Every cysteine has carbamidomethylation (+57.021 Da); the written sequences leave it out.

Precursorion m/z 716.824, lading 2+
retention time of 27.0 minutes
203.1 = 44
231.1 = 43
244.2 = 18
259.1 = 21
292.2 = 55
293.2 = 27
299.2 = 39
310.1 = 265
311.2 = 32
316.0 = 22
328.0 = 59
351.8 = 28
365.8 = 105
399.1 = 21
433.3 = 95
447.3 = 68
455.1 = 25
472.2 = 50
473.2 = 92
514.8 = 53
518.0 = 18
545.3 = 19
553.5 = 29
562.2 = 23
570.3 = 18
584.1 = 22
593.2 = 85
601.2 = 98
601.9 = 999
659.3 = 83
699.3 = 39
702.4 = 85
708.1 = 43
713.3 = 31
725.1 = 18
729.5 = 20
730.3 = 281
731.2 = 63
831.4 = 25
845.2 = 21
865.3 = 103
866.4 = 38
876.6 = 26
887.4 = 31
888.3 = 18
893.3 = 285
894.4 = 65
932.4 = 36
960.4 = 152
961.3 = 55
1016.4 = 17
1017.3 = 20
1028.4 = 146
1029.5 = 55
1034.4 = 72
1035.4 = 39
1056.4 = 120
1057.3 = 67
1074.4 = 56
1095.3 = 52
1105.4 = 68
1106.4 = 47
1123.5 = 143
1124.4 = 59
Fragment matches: 310.1 [y2+] | 473.2 [y3+] | 887.4 [y6+] | 1034.4 [y7+] | 659.3 [y10++] | 231.1 [b2+] | 328.0 [b3+] | 399.1 [b4+] | 702.4 [b6+] | 831.4 [b7+] | 960.4 [b8+] | 1123.5 [b9+] | 292.2 [y2-H2O+] | 455.1 [y3-H2O+] | 584.1 [y4-H2O+] | 713.3 [y5-H2O+] | 1016.4 [y7-H2O+] | 203.1 [a2+] | 601.9 [y9++ or y4+] | 888.3 [y6+ isotope] | 961.3 [b8+ isotope] | 1035.4 [y7+ isotope] | 1124.4 [b9+ isotope]
ID: DDPAFREEYYK - 99%
Modified residues: none | Calculated mass: 1431.6307 Da | Share of listed intensity explained: 49% | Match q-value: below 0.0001 | From protein: Tryptophan synthase beta chain (trpB, P07600) | Location: 39-49 | Species: Bacillus subtilis | Observed mass: 1431.633 Da | Residues whose order the peaks leave open: Y10-K11

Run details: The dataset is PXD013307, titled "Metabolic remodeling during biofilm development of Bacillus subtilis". Biological source: Bacillus subtilis subsp. subtilis NCIB 3610 = ATCC 6051 = DSM 10. Cell pellets lysed in 6 M guanidine HCl with heating, methanol precipitation, reduction/alkylation (TCEP/CAA) in urea, overnight trypsin digestion, Strata-X desalting; peptides analysed by nanoLC-MS/MS on Orbitrap instruments. Sample details: strain: NCIB 3610; material: pellicle biofilm cells; time: 28 h. Protease used: trypsin. The method of fragmentation was HCD. Low-resolution MS/MS; allow 0.5 m/z on fragment masses.